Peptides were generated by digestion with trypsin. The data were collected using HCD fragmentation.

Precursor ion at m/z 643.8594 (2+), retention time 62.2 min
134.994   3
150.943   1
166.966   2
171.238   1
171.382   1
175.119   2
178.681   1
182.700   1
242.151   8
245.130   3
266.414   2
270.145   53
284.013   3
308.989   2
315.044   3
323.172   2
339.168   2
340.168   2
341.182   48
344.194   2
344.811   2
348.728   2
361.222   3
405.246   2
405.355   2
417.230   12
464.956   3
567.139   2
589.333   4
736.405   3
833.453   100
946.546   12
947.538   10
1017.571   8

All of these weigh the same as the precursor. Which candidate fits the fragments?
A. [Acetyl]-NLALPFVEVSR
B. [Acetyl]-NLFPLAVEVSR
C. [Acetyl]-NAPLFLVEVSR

Result: A, [Acetyl]-NLALPFVEVSR. Matched ions (b and y): 10 for A, 5 for B and 3 for C.

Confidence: 0.99
Interpreted peaks:
- y1, 175.12
- a2, 242.15
- int(PF), 245.13
- b2, 270.15
- b3-H2O, 323.17
- b3, 341.18
- y3-NH3, 344.19
- y3, 361.22
- y7++, 417.23
- y5, 589.33
- y6, 736.41
- y7, 833.45
- y8, 946.55
- y9, 1017.57